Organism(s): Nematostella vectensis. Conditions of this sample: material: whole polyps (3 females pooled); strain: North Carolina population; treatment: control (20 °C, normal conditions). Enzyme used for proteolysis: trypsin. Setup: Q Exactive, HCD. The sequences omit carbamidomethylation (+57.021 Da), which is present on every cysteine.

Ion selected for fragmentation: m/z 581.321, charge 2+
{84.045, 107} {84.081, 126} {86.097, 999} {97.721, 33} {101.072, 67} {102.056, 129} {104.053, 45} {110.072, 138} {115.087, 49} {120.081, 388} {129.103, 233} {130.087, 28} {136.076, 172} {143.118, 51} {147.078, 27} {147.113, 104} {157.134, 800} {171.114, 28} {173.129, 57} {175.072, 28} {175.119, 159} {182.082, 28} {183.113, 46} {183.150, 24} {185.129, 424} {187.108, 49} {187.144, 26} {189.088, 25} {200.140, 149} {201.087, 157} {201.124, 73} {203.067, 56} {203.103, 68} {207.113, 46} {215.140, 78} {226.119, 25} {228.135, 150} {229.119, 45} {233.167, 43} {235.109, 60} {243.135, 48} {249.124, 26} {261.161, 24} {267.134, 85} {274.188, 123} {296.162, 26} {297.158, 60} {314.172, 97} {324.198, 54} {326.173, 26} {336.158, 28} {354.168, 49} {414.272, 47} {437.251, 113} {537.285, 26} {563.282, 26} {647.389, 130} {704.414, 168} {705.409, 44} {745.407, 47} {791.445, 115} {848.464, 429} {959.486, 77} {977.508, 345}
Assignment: ALEGSGPLYVR
Confidence: 0.99
Mods: none
Chemical formula: C52H84N14O16
Calculated monoisotopic mass: 1160.6190 Da
Share of listed intensity explained: 60%
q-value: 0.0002
Precursor neutral mass: 1160.627 Da
Residues the ladder does not order: A1-L2, P7-L8
Explained peaks: 84.045 = imm(E-H2O) | 86.097 = imm(L/I) | 102.056 = imm(E) | 136.076 = imm(Y) | 157.134 = a2 | 175.119 = y1 | 185.129 = b2 | 215.140 = LE-CO internal | 243.135 = LE internal | 274.188 = y2 | 296.162 = b3-H2O | 314.172 = b3 | 324.198 = y5^2+ | 437.251 = y3 | 537.285 = y10-NH3^2+ | 647.389 = y5 | 704.414 = y6 | 791.445 = y7 | 848.464 = y8 | 977.508 = y9